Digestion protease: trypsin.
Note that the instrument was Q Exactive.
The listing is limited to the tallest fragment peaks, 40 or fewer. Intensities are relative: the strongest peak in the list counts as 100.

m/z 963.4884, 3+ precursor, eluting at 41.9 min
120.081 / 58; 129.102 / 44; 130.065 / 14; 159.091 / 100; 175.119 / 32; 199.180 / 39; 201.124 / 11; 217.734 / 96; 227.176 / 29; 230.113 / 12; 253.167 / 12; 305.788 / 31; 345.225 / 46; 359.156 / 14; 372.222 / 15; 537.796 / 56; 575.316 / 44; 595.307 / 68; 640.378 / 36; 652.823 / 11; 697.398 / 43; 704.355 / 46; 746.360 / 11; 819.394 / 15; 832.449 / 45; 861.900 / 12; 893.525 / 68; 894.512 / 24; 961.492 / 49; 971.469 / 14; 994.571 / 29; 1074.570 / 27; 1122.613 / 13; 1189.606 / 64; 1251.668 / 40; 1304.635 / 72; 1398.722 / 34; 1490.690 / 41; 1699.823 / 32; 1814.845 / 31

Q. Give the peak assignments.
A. 175.119 (y1) | 345.225 (y3) | 575.316 (y5) | 704.355 (y6) | 832.449 (y7) | 961.492 (y8) | 1074.570 (y9) | 537.796 (y9++) | 1189.606 (y10) | 595.307 (y10++) | 1304.635 (y11) | 652.823 (y11++) | 1490.690 (y12) | 819.394 (y13++) | 640.378 (b5) | 697.398 (b6) | 893.525 (b8) | 994.571 (b9) | 1122.613 (b10) | 1251.668 (b11) | 1398.722 (b12) | 1699.823 (b14) | 1814.845 (b15) | 253.167 (b2-NH3) | 201.124 (internal-VT) | 230.113 (internal-TQ) | 359.156 (internal-TQE) | 120.081 (immonium F) | 159.091 (immonium W)

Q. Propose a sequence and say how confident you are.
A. LREQLGPVTQEFWDN(deam)LEKETEGLR
Confidence: confident, 99%

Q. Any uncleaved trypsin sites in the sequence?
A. 2, on the C-terminal side of R2 and K18.

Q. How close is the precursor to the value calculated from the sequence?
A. Theoretical m/z 963.4857; mass error +2.8 ppm.